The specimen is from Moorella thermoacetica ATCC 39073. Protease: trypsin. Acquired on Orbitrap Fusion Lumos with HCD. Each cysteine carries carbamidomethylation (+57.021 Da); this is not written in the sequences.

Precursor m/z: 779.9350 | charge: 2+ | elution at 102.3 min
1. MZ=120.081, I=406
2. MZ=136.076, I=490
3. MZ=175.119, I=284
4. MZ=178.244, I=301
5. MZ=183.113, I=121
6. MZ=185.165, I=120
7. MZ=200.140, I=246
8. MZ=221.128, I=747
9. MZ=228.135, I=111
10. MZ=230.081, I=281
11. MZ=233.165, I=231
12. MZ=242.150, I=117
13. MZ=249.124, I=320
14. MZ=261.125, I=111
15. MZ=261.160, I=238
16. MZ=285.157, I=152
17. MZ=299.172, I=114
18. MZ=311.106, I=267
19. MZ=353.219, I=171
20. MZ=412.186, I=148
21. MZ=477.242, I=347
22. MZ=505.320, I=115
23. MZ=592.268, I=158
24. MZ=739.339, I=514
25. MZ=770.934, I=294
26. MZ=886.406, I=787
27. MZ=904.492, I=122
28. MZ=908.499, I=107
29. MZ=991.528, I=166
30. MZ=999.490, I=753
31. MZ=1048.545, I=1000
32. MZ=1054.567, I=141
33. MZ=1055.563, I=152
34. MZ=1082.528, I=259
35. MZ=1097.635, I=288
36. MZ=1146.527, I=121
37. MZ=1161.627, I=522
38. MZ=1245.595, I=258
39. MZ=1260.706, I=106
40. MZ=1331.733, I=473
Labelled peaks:
  175.119 y1
  904.492 y7
  991.528 y8
  1048.545 y9
  1161.627 y10
  1331.733 y12
  228.135 b2
  285.157 b3
  200.140 a2
  770.934 precursor-H2O 2+
Shortlist:
* QVGLLGSTSEWLLR	0.99
Formula: C70H115N19O21; Precursor error: +2.5 ppm; Backbone bonds with an ion: 7 of 13; Neutral mass: 1557.855 Da
Likely co-fragmented peptide: TFYM[+15.9949]LFFDNSTR/2 at m/z 779.36, with b2 249.124, b3 412.186, y4 477.242, y5 592.268, y6 739.339, y7 886.406, y8 999.490, y9 1146.527